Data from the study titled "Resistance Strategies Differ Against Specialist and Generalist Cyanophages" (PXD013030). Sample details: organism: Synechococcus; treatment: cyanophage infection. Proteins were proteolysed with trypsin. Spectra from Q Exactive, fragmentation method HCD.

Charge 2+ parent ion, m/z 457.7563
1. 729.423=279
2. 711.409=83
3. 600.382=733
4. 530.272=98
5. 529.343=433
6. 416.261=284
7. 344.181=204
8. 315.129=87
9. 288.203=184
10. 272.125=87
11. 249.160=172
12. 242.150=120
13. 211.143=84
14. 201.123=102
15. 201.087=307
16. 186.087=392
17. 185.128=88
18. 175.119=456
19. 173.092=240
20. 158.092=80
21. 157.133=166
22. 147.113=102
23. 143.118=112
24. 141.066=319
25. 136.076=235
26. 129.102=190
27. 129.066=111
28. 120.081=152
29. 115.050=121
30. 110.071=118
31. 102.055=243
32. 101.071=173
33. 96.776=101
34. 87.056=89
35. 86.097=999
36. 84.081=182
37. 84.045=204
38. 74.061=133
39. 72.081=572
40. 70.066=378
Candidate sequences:
* GGAEALQLR 0.99
Mods: none | Calculated monoisotopic mass: 913.4981 Da | Mass error: -0.1 ppm | Explained intensity: 65% | Neutral mass: 913.498 Da
Explained peaks: 84.045 (imm(E-H2O)), 86.097 (imm(L/I)), 87.056 (a2), 101.071 (imm(Q)), 102.055 (imm(E)), 115.050 (b2), 129.066 (int. GA), 157.133 (int. AL-CO), 158.092 (a3), 173.092 (int. AE-CO), 175.119 (y1), 185.128 (int. AL), 186.087 (b3), 201.087 (int. AE), 242.150 (int. LQ), 272.125 (int. AEA), 288.203 (y2), 315.129 (b4), 416.261 (y3), 529.343 (y4), 600.382 (y5), 711.409 (y6-H2O), 729.423 (y6)